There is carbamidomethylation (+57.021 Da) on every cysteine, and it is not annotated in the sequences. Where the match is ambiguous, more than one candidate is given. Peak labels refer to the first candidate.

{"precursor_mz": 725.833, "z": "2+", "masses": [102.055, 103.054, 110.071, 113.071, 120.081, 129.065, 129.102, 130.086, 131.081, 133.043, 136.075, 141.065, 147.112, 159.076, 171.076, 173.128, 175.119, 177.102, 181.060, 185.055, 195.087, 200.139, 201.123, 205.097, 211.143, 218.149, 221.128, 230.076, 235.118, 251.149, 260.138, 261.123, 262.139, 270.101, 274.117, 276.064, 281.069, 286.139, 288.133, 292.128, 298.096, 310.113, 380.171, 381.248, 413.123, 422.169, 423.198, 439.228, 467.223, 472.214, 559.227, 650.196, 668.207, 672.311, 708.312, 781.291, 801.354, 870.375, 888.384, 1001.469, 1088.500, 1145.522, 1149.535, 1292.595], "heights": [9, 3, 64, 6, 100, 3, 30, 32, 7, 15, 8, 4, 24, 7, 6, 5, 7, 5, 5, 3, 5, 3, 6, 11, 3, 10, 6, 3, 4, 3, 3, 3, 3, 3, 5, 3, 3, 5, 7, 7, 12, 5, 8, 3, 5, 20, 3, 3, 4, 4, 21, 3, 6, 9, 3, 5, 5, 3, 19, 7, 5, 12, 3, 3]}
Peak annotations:
| m/z | ion |
|---|---|
| 147.11 | y1 |
| 262.14 | y2 |
| 422.17 | y3 |
| 559.23 | y4 |
| 672.31 | y5 |
| 801.35 | y6 |
| 888.38 | y7 |
| 1001.47 | y8 |
| 1088.50 | y9 |
| 1145.52 | y10 |
| 1292.60 | y11 |
| 159.08 | b2 |
| 129.10 | y1-H2O |
| 130.09 | y1-NH3 |
| 870.38 | y7-H2O |
| 141.07 | b2-H2O |
| 288.13 | b3-H2O |
| 131.08 | a2 |
| 173.13 | internal SL-CO |
| 177.10 | internal FG-CO |
| 201.12 | internal SL |
| 205.10 | internal FG |
| 251.15 | internal LH |
| 270.10 | internal HC-CO |
| 274.12 | internal FGS-H2O |
| 276.06 | internal CD |
| 292.13 | internal FGS |
| 298.10 | internal HC |
| 413.12 | internal HCD |
| 467.22 | internal SELH |
| 102.06 | imm(E) |
| 110.07 | imm(H) |
| 120.08 | imm(F) |
| 133.04 | imm(C(cam)) |
Interpretation: GTFGSLSELHCDK
P(correct): 0.99
Other contenders: none in contention
Modified residues: only the fixed ones
Elemental formula: C61H95N17O22S
Theoretical neutral mass: 1449.6558 Da
Order not fixed by the main ion series: G1-T2

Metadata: Sample from Rattus norvegicus. Recorded for this sample: method: nanoLC-MS/MS, data-dependent acquisition, label-free. The protein sample was treated with trypsin for digestion.